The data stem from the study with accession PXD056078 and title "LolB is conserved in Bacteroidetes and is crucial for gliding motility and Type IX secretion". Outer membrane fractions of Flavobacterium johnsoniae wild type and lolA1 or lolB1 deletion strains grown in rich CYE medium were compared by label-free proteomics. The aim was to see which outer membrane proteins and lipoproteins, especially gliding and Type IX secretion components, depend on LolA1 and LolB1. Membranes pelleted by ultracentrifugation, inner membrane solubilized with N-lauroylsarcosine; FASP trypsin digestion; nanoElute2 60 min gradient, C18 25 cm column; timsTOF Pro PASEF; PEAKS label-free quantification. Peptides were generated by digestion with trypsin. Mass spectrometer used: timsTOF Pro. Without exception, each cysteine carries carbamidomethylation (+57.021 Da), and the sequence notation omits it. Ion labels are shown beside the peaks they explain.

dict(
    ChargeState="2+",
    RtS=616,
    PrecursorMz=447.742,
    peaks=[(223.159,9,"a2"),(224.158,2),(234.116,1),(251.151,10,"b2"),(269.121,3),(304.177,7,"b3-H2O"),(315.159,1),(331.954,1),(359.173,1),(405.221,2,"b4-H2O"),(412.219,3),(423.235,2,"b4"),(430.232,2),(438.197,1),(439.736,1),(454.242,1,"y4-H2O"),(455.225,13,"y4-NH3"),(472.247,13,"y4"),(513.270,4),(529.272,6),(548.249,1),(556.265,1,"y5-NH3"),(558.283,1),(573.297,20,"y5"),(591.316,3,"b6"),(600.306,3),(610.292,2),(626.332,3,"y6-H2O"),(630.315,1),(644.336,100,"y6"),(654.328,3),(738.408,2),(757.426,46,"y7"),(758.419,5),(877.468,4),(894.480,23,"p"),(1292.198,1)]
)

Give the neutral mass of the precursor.
893.469 Da, where the mass equals 2 times (m/z − 1.00728).

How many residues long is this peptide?
It has 8 residues.

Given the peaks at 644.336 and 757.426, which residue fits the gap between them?
The two peaks differ by 113.090; this matches leucine or isoleucine (L/I), residue mass 113.084.

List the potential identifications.
HLATPAER
P(correct): 0.99
Next best: none

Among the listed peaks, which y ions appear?
y4, y5, y6 and y7.

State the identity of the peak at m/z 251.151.
m/z 251.151 is labelled b2, which refers to the first 2 residues (HL), charge 1+.

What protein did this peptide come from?
NusB antitermination factor (SAMN05444388_10659, A0A1M5PV24), residues 69 to 76.

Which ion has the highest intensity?
m/z 644.336 = y6; the last 6 residues (ATPAER), charge 1+.